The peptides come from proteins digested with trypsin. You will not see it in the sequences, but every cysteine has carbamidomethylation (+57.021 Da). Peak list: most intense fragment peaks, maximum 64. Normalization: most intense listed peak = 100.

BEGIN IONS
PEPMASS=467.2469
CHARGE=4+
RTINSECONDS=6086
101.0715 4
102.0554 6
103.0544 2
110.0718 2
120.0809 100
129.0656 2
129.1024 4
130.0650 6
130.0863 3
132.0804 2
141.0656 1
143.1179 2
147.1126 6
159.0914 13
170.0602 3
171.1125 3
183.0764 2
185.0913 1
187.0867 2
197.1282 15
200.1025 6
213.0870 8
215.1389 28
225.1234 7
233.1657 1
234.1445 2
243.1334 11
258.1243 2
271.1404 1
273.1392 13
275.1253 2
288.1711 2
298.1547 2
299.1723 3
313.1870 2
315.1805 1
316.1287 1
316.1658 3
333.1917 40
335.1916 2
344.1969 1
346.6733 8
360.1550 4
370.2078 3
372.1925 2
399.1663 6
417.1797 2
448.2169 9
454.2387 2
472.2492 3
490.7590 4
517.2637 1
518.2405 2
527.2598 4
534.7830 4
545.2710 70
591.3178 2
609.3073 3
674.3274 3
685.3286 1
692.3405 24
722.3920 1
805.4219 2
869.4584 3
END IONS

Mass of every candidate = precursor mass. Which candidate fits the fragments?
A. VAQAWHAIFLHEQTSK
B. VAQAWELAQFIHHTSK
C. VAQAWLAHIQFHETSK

Answer: B (VAQAWELAQFIHHTSK). Matched ions (b and y): 6 for A, 13 for B and 6 for C.

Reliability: 0.99
Fragment matches: y1 = 147.1126, y2 = 234.1445, y3 = 335.1916, y4 = 472.2492, y5 = 609.3073, y6 = 722.3920, y9²⁺ = 534.7830, y10²⁺ = 591.3178, b2 = 171.1125, b3 = 299.1723, b4 = 370.2078, b6 = 685.3286, b8 = 869.4584, y1-H2O = 129.1024, y1-NH3 = 130.0863, y4-H2O = 454.2387, a2 = 143.1179, int(AQA) = 271.1404, int(LAQ) = 313.1870, imm. Q = 101.0715, imm. E = 102.0554, imm. H = 110.0718, imm. F = 120.0809, imm. W = 159.0914